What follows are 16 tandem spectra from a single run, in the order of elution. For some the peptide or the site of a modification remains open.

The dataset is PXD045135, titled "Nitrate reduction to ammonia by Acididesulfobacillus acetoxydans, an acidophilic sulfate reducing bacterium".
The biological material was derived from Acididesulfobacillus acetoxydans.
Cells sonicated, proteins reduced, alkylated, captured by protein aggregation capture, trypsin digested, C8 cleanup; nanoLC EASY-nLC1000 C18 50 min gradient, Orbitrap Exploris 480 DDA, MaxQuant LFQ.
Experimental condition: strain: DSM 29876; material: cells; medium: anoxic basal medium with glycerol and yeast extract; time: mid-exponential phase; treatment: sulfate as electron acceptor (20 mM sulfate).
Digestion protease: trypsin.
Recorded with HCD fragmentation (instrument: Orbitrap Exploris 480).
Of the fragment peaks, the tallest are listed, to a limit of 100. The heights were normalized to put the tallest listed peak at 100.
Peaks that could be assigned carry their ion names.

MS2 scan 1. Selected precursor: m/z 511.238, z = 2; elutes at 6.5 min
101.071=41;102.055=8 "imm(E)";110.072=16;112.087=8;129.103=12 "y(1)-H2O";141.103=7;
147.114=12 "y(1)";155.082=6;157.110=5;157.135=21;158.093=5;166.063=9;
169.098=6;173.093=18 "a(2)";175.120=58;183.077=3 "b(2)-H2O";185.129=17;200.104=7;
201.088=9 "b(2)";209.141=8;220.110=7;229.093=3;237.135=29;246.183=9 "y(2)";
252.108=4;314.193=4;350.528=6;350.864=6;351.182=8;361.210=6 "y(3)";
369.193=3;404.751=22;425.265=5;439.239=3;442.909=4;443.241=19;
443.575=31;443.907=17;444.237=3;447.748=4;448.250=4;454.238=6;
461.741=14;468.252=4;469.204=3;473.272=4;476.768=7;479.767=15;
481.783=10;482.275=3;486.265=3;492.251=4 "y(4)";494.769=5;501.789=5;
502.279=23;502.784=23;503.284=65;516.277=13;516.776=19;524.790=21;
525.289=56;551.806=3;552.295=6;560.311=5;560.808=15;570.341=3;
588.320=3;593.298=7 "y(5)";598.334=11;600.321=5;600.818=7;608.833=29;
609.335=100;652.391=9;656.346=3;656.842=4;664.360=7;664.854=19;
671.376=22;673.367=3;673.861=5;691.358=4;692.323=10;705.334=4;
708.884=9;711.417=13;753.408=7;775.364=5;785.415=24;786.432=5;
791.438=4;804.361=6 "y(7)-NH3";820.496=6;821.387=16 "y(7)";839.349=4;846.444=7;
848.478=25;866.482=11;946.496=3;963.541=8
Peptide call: AENNTMDVK, strong
Mods: none
Chemical formula: C40H68N12O17S
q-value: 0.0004

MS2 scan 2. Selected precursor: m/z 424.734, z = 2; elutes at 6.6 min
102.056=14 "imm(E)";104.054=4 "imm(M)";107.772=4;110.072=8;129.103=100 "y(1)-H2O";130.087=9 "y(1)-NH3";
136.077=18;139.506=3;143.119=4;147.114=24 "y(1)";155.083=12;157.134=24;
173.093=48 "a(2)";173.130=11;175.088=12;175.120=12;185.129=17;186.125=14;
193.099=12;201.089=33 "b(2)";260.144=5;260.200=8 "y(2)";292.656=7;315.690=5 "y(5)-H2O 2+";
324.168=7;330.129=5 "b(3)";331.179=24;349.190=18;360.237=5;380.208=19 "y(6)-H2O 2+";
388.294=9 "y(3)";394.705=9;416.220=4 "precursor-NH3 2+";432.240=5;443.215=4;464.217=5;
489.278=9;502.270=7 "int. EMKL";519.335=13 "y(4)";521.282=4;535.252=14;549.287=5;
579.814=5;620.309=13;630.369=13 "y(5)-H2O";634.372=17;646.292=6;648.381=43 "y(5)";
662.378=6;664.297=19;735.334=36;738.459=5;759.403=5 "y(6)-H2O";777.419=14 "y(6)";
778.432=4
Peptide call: AEEMKLK, very strong
Mods: none
Chemical formula: C36H65N9O12S
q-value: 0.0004

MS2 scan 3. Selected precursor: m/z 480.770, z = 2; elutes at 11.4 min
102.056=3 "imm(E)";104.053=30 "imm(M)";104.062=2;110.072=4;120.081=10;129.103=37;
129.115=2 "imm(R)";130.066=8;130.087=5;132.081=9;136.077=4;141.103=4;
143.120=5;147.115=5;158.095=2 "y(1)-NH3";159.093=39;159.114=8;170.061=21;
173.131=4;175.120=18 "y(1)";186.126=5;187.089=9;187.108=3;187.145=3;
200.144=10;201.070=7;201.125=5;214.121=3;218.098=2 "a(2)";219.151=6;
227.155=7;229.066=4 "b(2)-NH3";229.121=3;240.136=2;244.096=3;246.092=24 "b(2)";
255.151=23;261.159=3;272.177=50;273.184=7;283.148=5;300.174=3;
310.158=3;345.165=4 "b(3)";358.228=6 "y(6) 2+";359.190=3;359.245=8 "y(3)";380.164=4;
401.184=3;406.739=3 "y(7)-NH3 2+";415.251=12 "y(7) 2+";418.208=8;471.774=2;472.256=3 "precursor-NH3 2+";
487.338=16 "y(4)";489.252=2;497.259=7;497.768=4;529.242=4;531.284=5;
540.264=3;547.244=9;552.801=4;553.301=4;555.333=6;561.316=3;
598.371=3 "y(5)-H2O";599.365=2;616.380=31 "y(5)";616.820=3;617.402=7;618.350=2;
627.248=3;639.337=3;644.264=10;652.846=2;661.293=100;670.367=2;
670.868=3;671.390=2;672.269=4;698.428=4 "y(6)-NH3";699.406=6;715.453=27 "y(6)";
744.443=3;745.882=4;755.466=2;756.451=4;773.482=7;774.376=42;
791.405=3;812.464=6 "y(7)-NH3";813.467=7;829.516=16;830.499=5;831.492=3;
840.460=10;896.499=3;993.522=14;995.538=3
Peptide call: MNVEKALR, very strong
Mods: none
Chemical formula: C40H73N13O12S
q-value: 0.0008

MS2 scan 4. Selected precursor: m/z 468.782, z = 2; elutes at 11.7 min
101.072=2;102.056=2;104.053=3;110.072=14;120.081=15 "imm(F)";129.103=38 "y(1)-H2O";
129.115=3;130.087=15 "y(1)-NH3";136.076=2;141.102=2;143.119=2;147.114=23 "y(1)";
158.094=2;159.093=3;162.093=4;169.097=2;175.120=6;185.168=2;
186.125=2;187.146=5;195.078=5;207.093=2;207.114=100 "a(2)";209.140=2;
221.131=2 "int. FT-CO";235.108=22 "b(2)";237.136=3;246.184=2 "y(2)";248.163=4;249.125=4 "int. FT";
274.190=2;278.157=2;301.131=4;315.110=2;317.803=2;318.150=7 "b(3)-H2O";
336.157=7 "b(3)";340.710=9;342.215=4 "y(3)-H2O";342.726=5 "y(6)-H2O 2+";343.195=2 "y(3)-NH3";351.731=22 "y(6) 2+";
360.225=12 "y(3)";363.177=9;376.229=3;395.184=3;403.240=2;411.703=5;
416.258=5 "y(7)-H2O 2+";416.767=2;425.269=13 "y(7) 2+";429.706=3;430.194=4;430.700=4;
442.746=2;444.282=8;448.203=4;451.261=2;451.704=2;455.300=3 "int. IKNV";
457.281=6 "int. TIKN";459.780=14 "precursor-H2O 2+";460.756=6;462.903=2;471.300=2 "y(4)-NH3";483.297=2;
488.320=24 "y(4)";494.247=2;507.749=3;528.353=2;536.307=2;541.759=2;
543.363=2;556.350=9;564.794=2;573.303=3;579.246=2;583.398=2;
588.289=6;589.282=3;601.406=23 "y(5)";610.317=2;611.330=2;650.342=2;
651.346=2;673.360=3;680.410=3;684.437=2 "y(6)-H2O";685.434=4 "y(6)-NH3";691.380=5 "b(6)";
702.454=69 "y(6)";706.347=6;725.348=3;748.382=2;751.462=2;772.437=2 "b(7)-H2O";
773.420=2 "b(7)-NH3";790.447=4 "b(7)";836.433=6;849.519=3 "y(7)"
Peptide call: SFTIKNVK, very strong
Mods: none
Chemical formula: C43H73N11O12
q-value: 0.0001

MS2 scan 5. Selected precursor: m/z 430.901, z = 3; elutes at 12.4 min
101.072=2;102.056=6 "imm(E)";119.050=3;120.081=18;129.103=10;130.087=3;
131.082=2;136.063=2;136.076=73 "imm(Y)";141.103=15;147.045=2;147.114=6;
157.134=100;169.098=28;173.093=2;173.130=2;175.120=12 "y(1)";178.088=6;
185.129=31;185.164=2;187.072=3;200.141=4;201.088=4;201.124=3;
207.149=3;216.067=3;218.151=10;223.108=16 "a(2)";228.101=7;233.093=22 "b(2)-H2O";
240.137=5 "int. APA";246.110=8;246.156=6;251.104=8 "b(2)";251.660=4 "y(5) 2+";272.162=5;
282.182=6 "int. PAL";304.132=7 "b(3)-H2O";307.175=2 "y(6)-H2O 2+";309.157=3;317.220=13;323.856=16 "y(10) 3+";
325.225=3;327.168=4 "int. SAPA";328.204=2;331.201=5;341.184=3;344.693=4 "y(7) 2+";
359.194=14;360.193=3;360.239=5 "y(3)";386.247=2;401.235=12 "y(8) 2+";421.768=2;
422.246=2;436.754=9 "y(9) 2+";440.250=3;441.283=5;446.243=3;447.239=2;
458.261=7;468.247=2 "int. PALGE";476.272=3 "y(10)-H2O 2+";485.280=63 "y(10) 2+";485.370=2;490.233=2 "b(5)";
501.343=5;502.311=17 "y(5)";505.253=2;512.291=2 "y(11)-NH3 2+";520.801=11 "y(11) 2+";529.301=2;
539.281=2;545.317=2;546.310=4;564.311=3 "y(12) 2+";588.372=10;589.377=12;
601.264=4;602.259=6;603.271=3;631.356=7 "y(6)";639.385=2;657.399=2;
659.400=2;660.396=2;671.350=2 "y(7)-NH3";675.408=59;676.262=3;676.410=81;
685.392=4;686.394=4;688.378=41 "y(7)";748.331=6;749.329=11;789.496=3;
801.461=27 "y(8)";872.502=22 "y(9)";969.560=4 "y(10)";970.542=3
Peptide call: YSAPALGEAAGKR, very strong
Mods: none
Chemical formula: C56H91N17O18
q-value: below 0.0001

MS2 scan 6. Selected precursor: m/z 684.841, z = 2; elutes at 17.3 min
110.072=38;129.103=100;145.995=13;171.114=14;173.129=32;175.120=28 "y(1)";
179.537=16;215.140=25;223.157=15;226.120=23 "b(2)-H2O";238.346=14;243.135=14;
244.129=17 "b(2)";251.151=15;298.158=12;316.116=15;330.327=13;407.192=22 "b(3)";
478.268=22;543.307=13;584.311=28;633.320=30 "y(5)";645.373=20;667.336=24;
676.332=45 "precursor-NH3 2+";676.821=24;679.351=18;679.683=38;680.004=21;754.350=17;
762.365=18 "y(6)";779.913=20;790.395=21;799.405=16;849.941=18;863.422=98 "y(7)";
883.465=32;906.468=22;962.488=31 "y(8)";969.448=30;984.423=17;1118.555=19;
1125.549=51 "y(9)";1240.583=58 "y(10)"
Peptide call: KDYVTESLEER, very strong
Mods: none
Chemical formula: C58H93N15O23
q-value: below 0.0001

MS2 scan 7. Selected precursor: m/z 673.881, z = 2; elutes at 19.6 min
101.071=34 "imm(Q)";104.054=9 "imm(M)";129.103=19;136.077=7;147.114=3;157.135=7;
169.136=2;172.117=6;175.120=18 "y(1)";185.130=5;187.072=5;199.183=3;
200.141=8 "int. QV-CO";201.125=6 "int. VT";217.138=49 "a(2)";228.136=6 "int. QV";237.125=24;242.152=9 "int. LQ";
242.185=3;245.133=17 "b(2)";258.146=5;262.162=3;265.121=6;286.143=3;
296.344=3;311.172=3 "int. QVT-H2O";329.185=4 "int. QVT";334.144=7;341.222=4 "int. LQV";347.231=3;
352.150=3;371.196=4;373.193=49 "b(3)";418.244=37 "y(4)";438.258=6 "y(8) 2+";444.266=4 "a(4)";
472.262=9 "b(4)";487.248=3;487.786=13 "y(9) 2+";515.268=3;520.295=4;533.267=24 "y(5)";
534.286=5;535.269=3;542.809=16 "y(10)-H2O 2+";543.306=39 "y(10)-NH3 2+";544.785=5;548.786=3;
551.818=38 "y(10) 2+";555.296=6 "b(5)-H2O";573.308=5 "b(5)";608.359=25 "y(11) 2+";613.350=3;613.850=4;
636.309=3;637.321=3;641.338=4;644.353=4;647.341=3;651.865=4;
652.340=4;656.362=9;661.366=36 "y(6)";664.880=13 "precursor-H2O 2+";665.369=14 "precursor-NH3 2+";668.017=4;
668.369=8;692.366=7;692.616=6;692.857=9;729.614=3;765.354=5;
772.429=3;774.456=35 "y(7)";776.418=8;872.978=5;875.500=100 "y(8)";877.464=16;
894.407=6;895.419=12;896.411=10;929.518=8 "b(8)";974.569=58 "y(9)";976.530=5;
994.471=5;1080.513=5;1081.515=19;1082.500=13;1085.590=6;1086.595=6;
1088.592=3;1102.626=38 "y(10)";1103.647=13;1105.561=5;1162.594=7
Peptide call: MLQVTLKDGSVR, very strong
Mods: none
Chemical formula: C57H103N17O18S
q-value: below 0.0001

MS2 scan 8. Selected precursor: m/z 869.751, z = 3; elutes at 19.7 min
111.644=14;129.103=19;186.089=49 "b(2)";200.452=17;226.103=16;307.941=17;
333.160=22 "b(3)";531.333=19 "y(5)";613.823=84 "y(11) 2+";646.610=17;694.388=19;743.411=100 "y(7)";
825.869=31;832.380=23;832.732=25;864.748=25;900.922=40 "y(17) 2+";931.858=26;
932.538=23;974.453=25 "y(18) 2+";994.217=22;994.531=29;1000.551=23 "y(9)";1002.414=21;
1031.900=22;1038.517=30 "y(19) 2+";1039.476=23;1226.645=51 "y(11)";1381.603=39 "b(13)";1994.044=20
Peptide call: GQFAQKFGSDEGEPEEKPDVSGRI, strong
Mods: none
Chemical formula: C112H171N31O41
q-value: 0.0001

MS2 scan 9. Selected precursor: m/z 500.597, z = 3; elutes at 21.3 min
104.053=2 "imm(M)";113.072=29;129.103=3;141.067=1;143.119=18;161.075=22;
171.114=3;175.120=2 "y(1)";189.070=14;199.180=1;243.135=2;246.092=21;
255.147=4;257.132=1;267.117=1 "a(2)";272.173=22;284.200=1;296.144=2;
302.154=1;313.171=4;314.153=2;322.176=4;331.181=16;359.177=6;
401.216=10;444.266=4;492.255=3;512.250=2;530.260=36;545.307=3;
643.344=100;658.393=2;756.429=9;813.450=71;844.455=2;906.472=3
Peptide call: MYAVIETGGKQFR, weak
Looks chimeric with: GMGILEEPR, charge 2, m/z 501.26; its peaks: 189.07 b(2) | 246.09 b(3) | 272.17 y(2) | 359.18 b(4) | 401.22 y(3) | 530.26 y(4) | 643.34 y(5) | 756.43 y(6) | 813.45 y(7)

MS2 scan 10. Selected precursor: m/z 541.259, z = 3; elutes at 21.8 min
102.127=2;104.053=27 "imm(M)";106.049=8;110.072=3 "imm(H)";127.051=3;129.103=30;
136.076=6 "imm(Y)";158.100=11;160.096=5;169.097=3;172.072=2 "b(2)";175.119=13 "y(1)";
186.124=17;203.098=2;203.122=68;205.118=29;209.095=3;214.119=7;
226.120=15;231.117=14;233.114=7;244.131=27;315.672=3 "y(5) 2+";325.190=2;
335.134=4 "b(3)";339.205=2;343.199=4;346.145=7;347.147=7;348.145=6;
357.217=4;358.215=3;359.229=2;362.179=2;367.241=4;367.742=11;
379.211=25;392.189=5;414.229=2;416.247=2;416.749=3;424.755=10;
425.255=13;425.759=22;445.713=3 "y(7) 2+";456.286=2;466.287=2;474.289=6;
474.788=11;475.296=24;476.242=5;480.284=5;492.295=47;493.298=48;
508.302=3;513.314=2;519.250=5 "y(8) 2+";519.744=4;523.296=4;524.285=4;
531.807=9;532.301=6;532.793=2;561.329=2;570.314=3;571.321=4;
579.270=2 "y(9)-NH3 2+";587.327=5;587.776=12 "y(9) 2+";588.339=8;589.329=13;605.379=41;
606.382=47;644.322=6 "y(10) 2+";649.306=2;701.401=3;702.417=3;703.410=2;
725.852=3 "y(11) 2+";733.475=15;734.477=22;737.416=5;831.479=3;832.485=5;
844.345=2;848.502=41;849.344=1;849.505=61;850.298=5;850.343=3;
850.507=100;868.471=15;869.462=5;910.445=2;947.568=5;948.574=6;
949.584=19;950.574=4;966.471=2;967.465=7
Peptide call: GNYLHFMESPDRR, strong
Mods: none
Chemical formula: C70H104N22O21S
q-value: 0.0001
Looks chimeric with: MVDKIIGFR, charge 2, m/z 539.81; its peaks: 231.12 b(2) | 346.15 b(3) | 379.21 y(3) | 492.30 y(4) | 587.33 b(5) | 605.38 y(5) | 733.48 y(6) | 848.50 y(7) | 947.57 y(8)

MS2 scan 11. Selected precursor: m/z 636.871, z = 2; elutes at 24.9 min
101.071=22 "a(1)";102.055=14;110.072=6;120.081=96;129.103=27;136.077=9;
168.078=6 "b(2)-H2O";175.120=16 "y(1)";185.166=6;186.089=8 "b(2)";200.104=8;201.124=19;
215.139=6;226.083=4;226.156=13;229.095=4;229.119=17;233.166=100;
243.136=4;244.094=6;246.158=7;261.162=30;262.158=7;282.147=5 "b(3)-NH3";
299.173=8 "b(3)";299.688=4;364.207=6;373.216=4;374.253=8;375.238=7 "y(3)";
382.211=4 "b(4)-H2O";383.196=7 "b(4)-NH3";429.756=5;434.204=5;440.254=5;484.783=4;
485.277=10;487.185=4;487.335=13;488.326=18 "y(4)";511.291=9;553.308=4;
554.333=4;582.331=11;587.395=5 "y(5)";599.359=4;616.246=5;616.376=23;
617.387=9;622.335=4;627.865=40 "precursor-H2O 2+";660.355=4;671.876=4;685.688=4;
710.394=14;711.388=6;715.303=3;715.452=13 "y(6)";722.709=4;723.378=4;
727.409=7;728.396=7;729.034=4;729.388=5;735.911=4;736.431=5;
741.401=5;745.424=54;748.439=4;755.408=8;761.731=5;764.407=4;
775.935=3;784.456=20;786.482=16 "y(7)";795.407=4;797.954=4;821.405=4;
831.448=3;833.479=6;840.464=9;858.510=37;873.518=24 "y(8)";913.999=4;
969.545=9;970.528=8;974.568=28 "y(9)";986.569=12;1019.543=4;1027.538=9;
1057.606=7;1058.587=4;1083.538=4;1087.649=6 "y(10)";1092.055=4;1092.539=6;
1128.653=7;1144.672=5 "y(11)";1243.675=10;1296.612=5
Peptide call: QGLTSAQVLLSR, very strong
Mods: none
Chemical formula: C54H97N17O18
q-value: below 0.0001

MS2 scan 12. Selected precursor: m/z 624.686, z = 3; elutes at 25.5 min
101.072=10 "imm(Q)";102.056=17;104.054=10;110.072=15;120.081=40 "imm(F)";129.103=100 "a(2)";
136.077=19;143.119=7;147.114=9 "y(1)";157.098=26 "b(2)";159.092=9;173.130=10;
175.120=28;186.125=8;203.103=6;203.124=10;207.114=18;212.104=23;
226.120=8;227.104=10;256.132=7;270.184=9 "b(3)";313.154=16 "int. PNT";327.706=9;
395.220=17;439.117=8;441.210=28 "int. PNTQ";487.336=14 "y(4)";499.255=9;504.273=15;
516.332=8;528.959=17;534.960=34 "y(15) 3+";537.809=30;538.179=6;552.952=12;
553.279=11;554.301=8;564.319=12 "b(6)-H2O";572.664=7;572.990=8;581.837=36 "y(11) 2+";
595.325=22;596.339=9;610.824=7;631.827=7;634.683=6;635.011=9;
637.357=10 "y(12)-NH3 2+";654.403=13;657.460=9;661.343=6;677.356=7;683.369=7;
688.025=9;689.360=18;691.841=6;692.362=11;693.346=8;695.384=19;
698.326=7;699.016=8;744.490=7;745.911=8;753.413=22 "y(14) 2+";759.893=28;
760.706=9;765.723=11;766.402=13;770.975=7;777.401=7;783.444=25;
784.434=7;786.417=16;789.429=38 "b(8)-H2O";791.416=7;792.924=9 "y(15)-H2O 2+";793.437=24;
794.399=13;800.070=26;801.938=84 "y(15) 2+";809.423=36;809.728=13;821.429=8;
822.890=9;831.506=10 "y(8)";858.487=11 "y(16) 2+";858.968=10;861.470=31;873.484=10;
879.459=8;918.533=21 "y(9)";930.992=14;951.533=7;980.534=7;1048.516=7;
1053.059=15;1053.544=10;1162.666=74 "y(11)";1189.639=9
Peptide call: GVLPNTQPFSSSGLAIRK, strong
Mods: none
Chemical formula: C83H138N24O25
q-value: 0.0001

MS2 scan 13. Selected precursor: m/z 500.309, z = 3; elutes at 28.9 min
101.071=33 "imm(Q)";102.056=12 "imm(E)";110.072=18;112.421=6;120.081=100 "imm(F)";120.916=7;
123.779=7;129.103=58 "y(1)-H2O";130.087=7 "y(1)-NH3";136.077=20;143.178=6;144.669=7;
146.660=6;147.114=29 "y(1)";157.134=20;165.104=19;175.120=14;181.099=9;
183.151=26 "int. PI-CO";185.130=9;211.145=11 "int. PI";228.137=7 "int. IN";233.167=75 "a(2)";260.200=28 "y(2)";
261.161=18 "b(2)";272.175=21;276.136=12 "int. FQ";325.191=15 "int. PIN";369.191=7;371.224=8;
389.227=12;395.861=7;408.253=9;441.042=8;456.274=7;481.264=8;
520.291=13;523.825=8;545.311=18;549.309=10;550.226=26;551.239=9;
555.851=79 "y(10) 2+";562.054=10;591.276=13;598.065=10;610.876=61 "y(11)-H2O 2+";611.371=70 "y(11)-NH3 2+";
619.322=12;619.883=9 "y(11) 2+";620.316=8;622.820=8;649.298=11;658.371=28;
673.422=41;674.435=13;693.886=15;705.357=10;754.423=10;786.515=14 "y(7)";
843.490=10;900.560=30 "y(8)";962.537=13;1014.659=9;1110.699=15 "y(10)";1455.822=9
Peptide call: LFQPINIGKVEIK, very strong
Mods: none
Chemical formula: C71H119N17O18
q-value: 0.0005

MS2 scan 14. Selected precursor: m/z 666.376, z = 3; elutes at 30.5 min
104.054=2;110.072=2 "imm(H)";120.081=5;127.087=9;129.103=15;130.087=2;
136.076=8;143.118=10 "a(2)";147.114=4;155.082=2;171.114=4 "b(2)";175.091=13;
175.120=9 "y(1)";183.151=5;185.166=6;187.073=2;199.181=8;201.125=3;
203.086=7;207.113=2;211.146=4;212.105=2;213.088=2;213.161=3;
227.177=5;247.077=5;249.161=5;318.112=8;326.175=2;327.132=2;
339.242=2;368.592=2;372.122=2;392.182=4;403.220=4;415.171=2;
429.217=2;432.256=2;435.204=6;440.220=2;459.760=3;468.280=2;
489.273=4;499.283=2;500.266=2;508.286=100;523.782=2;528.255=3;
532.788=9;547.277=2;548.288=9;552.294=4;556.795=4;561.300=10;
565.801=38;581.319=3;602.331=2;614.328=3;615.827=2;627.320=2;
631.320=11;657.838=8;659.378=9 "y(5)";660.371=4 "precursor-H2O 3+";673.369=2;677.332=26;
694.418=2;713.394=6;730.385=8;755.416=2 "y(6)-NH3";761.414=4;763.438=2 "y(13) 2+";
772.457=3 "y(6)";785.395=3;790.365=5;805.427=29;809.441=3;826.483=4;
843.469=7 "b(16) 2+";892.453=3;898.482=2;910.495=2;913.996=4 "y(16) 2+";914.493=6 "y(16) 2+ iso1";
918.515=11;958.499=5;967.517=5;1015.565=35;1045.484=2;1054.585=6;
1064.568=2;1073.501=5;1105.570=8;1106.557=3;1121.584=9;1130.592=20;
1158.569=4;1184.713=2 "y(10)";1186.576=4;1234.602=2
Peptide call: AVGEDIVEGEILLPIHHR, strong
Mods: none
Chemical formula: C89H145N25O27
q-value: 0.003
Looks chimeric with: AMDPLKELMER, charge 2, m/z 666.84; its peaks: 203.09 b(2) | 318.11 b(3) | 435.20 y(3) | 528.26 b(5) | 548.29 y(4) | 677.33 y(5) | 785.40 b(7) | 805.43 y(6) | 918.52 y(7) | 1015.57 y(8) | 1130.59 y(9)

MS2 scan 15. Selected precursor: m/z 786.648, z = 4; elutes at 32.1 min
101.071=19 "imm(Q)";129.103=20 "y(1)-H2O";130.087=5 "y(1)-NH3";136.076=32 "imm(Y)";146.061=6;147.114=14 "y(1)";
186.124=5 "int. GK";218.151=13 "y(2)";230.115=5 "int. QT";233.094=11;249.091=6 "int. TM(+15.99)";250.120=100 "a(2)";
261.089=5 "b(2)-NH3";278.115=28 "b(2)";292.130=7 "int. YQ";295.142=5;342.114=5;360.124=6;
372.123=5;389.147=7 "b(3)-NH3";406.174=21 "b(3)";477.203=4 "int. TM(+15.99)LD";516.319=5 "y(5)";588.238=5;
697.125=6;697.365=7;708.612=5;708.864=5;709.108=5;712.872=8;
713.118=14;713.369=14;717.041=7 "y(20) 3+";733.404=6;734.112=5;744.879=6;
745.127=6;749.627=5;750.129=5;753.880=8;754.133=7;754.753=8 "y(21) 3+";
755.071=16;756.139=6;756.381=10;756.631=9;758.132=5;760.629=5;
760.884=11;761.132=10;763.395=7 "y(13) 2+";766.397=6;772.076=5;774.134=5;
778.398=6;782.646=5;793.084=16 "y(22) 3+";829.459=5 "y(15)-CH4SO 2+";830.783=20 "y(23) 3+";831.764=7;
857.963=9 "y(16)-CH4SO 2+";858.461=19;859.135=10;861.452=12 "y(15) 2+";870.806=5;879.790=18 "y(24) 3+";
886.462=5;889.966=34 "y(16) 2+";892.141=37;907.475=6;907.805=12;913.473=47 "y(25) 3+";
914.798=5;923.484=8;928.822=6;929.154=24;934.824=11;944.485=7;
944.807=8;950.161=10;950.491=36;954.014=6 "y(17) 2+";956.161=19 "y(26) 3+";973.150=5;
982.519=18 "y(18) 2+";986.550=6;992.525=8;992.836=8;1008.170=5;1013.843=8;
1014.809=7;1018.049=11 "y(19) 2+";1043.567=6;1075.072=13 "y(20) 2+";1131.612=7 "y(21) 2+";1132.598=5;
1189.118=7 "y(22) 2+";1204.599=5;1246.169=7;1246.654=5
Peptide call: NYQTM(+15.99)LDLNAGKGPVYM(+15.99)RTEEAIANLAK, very strong
Mods: oxidation on M5 and oxidation on M17
Chemical formula: C135H219N37O45S2
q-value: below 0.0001

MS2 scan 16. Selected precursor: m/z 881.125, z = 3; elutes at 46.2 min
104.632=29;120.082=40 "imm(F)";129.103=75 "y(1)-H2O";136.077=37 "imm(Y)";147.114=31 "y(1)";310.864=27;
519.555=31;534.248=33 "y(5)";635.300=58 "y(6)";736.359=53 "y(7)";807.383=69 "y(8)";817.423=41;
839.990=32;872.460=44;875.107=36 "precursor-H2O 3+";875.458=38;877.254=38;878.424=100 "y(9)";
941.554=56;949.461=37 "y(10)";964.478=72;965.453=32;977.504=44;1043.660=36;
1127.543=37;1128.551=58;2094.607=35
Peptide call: AYNGTQGTAIVQIFDLAAATTGSNEK, strong
Mods: none
Chemical formula: C114H181N31O41
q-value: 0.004